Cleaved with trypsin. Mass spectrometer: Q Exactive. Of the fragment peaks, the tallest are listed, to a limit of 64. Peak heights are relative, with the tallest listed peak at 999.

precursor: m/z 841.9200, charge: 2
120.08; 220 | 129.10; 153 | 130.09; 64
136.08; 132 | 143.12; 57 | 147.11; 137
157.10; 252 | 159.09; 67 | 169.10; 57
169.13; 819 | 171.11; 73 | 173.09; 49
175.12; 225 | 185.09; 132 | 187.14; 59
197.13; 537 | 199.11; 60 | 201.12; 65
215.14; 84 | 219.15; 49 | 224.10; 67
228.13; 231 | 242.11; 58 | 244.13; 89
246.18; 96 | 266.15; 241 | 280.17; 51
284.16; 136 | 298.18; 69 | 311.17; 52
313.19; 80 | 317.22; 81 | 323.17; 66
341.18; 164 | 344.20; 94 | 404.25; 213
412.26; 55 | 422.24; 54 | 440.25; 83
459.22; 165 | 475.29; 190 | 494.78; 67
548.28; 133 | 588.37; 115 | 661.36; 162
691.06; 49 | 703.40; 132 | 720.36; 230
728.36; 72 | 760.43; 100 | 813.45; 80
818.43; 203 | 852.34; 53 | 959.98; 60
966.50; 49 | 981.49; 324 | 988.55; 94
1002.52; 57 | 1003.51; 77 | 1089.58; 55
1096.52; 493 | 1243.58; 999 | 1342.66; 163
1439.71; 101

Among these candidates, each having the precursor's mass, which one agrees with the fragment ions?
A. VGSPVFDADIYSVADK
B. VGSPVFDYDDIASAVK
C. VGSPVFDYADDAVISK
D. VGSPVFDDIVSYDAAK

Answer: B
Series b and y, matched ions: 11 for A, 18 for B, 12 for C and 11 for D.

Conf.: 99%
Annotation:
m/z 147.11: y_1+
m/z 246.18: y_2+
m/z 317.22: y_3+
m/z 404.25: y_4+
m/z 475.29: y_5+
m/z 588.37: y_6+
m/z 703.40: y_7+
m/z 818.43: y_8+
m/z 981.49: y_9+
m/z 1096.52: y_10+
m/z 1243.58: y_11+
m/z 1342.66: y_12+
m/z 1439.71: y_13+
m/z 720.36: y_13++
m/z 157.10: b_2+
m/z 244.13: b_3+
m/z 341.18: b_4+
m/z 440.25: b_5+
m/z 130.09: y_1-NH3+
m/z 323.17: b_4-H2O+
m/z 422.24: b_5-H2O+
m/z 129.10: a_2+
m/z 313.19: a_4+
m/z 412.26: a_5+
m/z 143.12: int(AV-CO)
m/z 169.13: int(PV-CO)
m/z 171.11: int(AV)
m/z 185.09: int(SP)
m/z 197.13: int(PV)
m/z 224.10: int(GSP-H2O)
m/z 242.11: int(GSP)
m/z 266.15: int(SPV-H2O)
m/z 284.16: int(SPV)
m/z 344.20: int(PVF)
m/z 459.22: int(PVFD)
m/z 120.08: imm F
m/z 136.08: imm Y